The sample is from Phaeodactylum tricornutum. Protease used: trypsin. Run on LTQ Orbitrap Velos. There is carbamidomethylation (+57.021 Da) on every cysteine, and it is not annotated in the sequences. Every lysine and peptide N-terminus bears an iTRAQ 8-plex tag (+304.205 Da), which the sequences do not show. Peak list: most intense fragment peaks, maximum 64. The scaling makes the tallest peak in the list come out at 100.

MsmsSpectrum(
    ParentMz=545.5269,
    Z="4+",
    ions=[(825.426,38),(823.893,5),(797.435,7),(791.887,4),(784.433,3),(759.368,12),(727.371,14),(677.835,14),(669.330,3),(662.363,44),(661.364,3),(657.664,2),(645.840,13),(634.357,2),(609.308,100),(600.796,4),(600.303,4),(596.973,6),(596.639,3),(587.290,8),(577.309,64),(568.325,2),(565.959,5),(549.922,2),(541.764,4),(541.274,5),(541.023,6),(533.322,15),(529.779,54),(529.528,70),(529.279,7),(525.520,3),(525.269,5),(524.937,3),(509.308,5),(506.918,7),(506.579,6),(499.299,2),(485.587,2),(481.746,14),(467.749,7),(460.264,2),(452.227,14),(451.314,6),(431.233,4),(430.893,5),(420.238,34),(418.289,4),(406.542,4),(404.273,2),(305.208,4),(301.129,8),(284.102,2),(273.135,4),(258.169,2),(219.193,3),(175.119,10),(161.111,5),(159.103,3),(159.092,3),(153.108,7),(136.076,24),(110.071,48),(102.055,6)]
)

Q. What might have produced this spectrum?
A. DLEYHPLRDEM(+15.99)WVR, almost certain

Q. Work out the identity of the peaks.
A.
- 102.055: imm(E)
- 110.071: imm(H)
- 136.076: imm(Y)
- 159.092: imm(W)
- 175.119: y_1
- 273.135: int. YH-CO
- 301.129: int. YH
- 406.542: y_9+++
- 420.238: b_1
- 452.227: y_10+++
- 460.264: y_3
- 481.746: b_5++
- 506.579: y_11+++
- 506.918: y_11+++ isotope
- 524.937: b_10+++
- 525.269: b_10+++ isotope
- 529.528: precursor-CH4SO++++
- 529.779: precursor-CH4SO++++ isotope
- 533.322: b_2
- 541.023: precursor-H2O++++
- 541.274: precursor-NH3++++
- 577.309: y_9-CH4SO++
- 587.290: y_13+++
- 600.303: y_9-H2O++
- 600.796: y_9-NH3++
- 609.308: y_9++
- 645.840: y_10-CH4SO++
- 662.363: b_3
- 669.330: y_10-NH3++
- 677.835: y_10++
- 727.371: y_11-CH4SO++
- 759.368: y_11++
- 791.887: y_12-CH4SO++
- 797.435: a_4
- 823.893: y_12++
- 825.426: b_4

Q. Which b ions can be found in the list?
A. b1, b2, b3, b4, b5 and b10.